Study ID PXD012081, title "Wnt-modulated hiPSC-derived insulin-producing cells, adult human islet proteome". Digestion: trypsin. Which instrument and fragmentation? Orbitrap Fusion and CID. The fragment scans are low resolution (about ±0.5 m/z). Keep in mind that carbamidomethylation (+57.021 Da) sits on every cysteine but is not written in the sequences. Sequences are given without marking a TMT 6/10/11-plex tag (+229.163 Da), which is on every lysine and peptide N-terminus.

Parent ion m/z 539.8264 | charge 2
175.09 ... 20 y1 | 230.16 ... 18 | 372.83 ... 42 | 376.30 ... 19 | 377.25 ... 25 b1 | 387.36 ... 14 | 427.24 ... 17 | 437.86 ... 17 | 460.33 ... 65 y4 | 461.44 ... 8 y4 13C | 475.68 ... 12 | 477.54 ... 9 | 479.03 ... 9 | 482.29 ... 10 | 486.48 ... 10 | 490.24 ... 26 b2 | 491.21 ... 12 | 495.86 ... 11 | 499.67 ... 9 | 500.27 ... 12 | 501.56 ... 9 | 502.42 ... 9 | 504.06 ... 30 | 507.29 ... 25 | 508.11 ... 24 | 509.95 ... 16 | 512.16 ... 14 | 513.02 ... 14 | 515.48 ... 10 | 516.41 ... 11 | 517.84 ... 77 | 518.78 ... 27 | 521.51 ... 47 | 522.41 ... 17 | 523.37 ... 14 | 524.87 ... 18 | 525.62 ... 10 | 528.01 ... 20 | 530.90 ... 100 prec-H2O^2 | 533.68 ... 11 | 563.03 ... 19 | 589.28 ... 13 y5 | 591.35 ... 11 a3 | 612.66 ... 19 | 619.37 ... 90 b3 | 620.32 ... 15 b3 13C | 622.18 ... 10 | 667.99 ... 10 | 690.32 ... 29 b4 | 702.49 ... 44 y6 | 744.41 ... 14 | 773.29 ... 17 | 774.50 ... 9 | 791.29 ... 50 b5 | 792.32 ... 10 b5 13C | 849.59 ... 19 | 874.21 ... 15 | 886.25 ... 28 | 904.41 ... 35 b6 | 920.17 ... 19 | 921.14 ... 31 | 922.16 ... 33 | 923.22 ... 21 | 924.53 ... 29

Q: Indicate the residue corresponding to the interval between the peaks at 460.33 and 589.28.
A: The residue matching the gap of 128.95 is glutamate (E), residue mass 129.04.

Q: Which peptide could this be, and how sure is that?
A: FLEATLR
Match confidence: very high, 99%

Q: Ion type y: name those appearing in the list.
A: y1, y4, y5 and y6.

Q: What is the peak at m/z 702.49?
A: m/z 702.49 is assigned as y6, that is, the last 6 residues (LEATLR), charge 1+.